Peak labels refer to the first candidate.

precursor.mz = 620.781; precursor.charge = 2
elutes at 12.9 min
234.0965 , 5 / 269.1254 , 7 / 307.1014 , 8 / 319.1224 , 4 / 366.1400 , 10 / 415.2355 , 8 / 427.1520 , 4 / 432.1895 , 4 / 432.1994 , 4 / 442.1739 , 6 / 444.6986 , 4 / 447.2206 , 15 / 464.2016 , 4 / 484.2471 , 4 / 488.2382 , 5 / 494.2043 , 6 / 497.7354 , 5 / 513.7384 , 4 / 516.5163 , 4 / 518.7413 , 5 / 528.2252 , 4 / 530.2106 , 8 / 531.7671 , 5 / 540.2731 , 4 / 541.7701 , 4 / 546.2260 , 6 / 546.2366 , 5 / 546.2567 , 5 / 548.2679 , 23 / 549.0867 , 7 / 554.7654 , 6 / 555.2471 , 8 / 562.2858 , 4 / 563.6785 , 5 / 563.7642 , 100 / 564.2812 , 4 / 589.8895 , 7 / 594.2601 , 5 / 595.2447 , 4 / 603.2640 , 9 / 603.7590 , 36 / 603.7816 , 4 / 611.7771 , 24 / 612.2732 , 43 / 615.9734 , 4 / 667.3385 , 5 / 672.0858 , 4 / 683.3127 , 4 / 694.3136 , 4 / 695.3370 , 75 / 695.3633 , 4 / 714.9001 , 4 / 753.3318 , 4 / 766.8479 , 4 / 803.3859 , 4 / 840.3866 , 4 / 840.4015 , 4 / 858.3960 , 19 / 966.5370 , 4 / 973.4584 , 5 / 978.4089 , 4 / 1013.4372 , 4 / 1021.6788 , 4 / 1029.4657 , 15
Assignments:
mz,ion
269.13,b3
319.12,y4
366.14,b4-NH3
432.19,internal-PGNY
447.22,y5
518.74,b10 2+
528.23,b5-H2O
546.23,b5
548.27,y6
554.77,y11-H2O 2+
555.25,y11-NH3 2+
563.76,y11 2+
611.78,p-H2O 2+
612.27,p-NH3 2+
695.34,y7
840.39,y8-H2O
858.40,y8
1029.47,y10
Call: NPGNYFTKGGAD, 99%
Modified residues: none; Molecular formula: C54H77N15O19; Calculated mass: 1239.5520 Da; Explained intensity: 60%; Protein match: Semenoclotin (Q62216); Location: 356-367; Precursor neutral mass: 1239.547 Da

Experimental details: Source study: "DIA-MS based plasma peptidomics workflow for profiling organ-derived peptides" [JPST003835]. The analysed material came from Mus musculus. Recorded for this sample: material: muscle; extract: endogenous peptide extract. Take into account that no protease digestion was applied to these peptides. Spectra from timsTOF HT.